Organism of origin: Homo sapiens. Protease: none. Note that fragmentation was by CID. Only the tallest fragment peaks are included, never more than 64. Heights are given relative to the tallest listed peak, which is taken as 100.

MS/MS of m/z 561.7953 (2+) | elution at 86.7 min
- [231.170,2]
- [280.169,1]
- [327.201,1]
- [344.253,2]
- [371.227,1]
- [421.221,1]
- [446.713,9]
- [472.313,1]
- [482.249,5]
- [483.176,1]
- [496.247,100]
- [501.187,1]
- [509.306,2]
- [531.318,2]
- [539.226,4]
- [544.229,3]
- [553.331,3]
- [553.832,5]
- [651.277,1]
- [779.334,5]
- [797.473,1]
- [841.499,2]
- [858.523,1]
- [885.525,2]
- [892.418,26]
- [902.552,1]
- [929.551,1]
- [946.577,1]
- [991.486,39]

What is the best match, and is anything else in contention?
DPFQYQLVI
Reliability: almost certain

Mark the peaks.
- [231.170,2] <y2>
- [280.169,1] <?>
- [327.201,1] <?>
- [344.253,2] <y3>
- [371.227,1] <?>
- [421.221,1] <?>
- [446.713,9] <?>
- [472.313,1] <y4>
- [482.249,5] <?>
- [483.176,1] <?>
- [496.247,100] <?>
- [501.187,1] <?>
- [509.306,2] <?>
- [531.318,2] <?>
- [539.226,4] <?>
- [544.229,3] <?>
- [553.331,3] <?>
- [553.832,5] <?>
- [651.277,1] <b5>
- [779.334,5] <b6>
- [797.473,1] <?>
- [841.499,2] <?>
- [858.523,1] <?>
- [885.525,2] <?>
- [892.418,26] <b7>
- [902.552,1] <?>
- [929.551,1] <?>
- [946.577,1] <?>
- [991.486,39] <b8>

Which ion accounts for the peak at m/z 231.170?
The peak at m/z 231.170 is the ion y2, which here means the last 2 residues (VI), charge 1+.

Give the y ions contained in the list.
y2, y3 and y4.

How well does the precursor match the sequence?
That is an error of +0.3 ppm, since the calculated m/z is 561.7951.

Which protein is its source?
Cytochrome P450 7B1 (CYP7B1, O75881), residues 95 to 103.